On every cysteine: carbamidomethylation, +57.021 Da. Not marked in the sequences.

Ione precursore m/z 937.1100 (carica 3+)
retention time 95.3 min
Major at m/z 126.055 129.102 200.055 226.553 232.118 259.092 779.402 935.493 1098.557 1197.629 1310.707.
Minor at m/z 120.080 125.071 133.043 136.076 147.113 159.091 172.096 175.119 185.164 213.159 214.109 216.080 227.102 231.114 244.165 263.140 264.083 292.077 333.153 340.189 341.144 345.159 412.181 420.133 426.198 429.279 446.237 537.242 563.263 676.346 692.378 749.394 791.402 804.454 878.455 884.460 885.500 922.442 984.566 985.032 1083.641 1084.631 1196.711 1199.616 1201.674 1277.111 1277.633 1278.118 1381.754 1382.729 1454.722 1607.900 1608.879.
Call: CMQCWLYCPDQAIVVEIVDGKPK
P(correct): 0.99
Modified residues: only the fixed ones | Mass error: -0.9 ppm | Matched intensity: 19% | Bond coverage: 11 of 22 | From protein: 2-oxoacid:acceptor oxidoreductase, delta subunit, pyruvate/2-ketoisovalerate family (Ferpe_1202, H9UCP7) | Protein's organism: Fervidobacterium pennivorans | Neutral mass: 2808.308 Da
Peak annotations:
y_1-H2O+	129.10
a_1+	133.04
imm. Y	136.08
y_1+	147.11
imm. W	159.09
y_2+	244.17
a_2+	264.08
b_2+	292.08
b_3+	420.13
y_4+	429.28
y_15++	804.45
y_16++	884.46
y_8+	885.50
y_9+	984.57
y_10+	1083.64
y_11+	1196.71
y_15+	1607.90

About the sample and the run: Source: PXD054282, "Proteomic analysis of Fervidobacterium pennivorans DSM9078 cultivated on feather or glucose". The sample under study is from Fervidobacterium pennivorans DSM 9078. Conditions of this sample: strain: DSM 9078; genome: CP003260. Protein digestion was performed with trypsin. Measurements were performed with Orbitrap Exploris 480 as the instrument.